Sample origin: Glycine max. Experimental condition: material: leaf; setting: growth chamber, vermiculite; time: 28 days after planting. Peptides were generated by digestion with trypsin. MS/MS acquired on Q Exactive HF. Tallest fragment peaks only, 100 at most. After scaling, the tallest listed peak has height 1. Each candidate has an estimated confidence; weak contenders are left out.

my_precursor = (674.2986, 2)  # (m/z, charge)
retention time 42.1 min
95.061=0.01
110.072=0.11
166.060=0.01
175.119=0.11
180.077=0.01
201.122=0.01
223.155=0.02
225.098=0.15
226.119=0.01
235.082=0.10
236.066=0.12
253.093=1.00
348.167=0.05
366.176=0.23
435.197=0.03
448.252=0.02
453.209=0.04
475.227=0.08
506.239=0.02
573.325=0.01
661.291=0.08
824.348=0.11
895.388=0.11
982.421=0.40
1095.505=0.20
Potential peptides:
1. DHISAYGEGNER, 99%
Modifications: none; Monoisotopic mass: 1346.5851 Da; Precursor error: -1.8 ppm; Explained intensity: 93%; Order not shown by the fragments: D1-H2, G7-E8, G9-E11
Peaks accounted for: 175.119 (y(1)), 475.227 (y(4)), 661.291 (y(6)), 824.348 (y(7)), 895.388 (y(8)), 982.421 (y(9)), 1095.505 (y(10)), 253.093 (b(2)), 366.176 (b(3)), 453.209 (b(4)), 235.082 (b(2)-H2O), 348.167 (b(3)-H2O), 435.197 (b(4)-H2O), 506.239 (b(5)-H2O), 225.098 (a(2)), 201.122 (int IS), 110.072 (immonium H)